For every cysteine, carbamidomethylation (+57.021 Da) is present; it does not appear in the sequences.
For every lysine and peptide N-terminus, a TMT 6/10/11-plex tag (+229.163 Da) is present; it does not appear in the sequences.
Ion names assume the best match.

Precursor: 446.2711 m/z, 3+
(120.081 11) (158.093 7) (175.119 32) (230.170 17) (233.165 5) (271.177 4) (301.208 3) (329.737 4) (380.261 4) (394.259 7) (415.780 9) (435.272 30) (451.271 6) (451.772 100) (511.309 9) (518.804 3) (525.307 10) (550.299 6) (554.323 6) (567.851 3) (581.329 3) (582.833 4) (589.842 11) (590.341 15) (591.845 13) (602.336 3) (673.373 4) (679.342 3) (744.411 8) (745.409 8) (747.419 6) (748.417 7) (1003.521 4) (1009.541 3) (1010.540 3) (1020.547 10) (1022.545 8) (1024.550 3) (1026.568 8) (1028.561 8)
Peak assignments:
175.119: y(1) +R
435.272: y(3) +FL
550.299: y(4) +D
679.342: y(5) +E
518.804: y(6)++ +K
301.208: b(1) +A
329.737: b(2)++ +K
394.259: b(3)++ +E
451.772: b(4)++ +D
525.307: b(5)++ +F
158.093: y(1)-NH3
271.177: y(2)-NH3
602.336: internal KED
120.081: imm F
230.170: tag ion
Best hit: AKEDFLR
Estimated confidence: very high
Mods: only the fixed ones
Molecular formula: C55[13C]8H103N13[15N]2O16
Precursor error: -0.1 ppm
Explained intensity: 59%
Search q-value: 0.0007
Source protein: cAMP-dependent protein kinase catalytic subunit beta (Prkacb, P68182)
Location: 23-29
Observed mass: 1335.791 Da
Order not fixed by the main ion series: none

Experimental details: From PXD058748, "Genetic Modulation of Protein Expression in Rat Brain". Sampled organism(s): Rattus norvegicus. Experimental condition: material: whole brain. Cleavage enzyme: trypsin. Acquisition details: instrument Orbitrap Fusion, fragmentation HCD.